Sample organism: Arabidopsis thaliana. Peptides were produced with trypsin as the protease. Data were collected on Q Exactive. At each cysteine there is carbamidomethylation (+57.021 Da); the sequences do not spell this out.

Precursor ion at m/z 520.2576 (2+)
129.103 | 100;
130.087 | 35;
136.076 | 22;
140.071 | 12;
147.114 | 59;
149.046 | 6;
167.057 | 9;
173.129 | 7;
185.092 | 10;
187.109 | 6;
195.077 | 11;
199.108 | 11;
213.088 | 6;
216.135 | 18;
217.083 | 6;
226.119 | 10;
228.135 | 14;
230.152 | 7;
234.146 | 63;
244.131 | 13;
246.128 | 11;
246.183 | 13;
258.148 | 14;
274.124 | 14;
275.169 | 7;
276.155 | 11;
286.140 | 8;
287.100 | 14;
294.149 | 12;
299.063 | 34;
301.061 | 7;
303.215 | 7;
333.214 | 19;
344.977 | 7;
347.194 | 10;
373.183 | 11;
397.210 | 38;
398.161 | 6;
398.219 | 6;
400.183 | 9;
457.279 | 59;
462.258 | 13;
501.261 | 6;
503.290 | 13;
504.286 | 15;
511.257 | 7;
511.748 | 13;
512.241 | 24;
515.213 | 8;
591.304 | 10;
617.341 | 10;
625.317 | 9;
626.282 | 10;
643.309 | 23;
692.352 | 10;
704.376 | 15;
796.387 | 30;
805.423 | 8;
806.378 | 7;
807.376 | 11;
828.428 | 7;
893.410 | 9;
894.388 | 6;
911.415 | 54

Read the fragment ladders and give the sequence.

The precursor has m/z 520.2576 and charge 2+, which gives a neutral mass of 1038.501 Da.

From the C-terminus, the y series, with water plus one proton (19.018) as its origin:
y1 147.114: +128.096 = K
y2 234.146: +87.032 = S
y3 397.210: +163.064 = Y
y4 512.241: +115.031 = D
y5 625.317: +113.076 = L/I
y7 796.387: +171.070 = a gap consistent with G + N
y8 911.415: +115.028 = D
What is left from the last y ion to MH+: 128.09 = K

b series | from N-terminus | start H+ (1.007):
b2 244.131: +243.124 = a gap consistent with D + K, or R + S
b 643.309: +399.178 = an unread stretch
b 806.378: +163.069 = Y
b 893.410: +87.032 = S
MH+ less water exceeds the last b ion by 128.09, corresponding to K

These steps get as far as KD[171.070 Da]LDYSK, leaving the gaps open. L is written for L/I.

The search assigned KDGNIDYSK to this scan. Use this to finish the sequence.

171.070 = GN (calculated 171.064)
Total: 1038.498 Da calculated, 1038.501 Da from the precursor.

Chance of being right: 99%
Annotation:
  147.114 y1
  234.146 y2
  397.210 y3
  512.241 y4
  625.317 y5
  796.387 y7
  911.415 y8
  244.131 b2
  643.309 b6
  806.378 b7
  893.410 b8
  129.103 y1-18
  130.087 y1-17
  894.388 y8-17
  226.119 b2-18
  626.282 b6-17
  216.135 a2
  511.257 parent-18^2
  511.748 parent-17^2
  228.135 internal NI
  287.100 internal DGN
  400.183 internal DGNI
  136.076 imm Y